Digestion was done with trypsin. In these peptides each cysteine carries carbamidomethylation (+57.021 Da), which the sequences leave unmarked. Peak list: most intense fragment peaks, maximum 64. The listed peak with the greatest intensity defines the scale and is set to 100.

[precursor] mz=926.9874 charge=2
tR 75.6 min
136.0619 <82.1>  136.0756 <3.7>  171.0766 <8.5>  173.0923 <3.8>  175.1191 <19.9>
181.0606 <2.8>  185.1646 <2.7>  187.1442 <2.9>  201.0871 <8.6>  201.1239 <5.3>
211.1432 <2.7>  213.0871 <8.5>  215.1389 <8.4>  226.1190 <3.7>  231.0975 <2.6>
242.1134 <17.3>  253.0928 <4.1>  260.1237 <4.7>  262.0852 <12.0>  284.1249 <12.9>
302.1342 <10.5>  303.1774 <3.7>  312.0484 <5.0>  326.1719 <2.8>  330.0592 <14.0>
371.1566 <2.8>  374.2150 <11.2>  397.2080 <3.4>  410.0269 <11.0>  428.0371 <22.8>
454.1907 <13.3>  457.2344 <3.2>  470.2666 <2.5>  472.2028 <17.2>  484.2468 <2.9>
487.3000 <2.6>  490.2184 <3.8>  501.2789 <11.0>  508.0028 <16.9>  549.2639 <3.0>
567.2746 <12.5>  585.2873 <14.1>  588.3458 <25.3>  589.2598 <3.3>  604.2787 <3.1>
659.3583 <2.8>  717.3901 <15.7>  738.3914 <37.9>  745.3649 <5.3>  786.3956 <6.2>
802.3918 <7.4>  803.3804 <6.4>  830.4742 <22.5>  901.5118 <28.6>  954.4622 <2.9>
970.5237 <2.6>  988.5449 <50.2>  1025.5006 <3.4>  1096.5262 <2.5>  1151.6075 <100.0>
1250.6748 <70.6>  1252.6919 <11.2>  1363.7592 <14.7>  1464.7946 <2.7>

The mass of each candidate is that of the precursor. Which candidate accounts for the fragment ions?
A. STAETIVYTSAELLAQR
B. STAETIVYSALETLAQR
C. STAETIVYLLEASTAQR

Answer: B (STAETIVYSALETLAQR).

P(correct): 0.99
Fragment assignments: y10 1151.6075, y11 1250.6748, y9 988.5449, y8 901.5118, y5 588.3458, y7 830.4742, y1 175.1191, b3-H2O 242.1134, b5-H2O 472.2028, y6 717.3901, y12 1363.7592, b6-H2O 585.2873, int. TAE-H2O 284.1249, y3 374.2150, int. TAE 302.1342, int. AE 201.0871, b2-H2O 171.0766, int. ET-H2O 213.0871, int. TI 215.1389, b3 260.1237, b5 490.2184, int. TA 173.0923, imm. Y 136.0756, y2 303.1774, int. TI-CO 187.1442, b4-H2O 371.1566, y13 1464.7946, int. ET 231.0975, y9-H2O 970.5237, y4 487.3000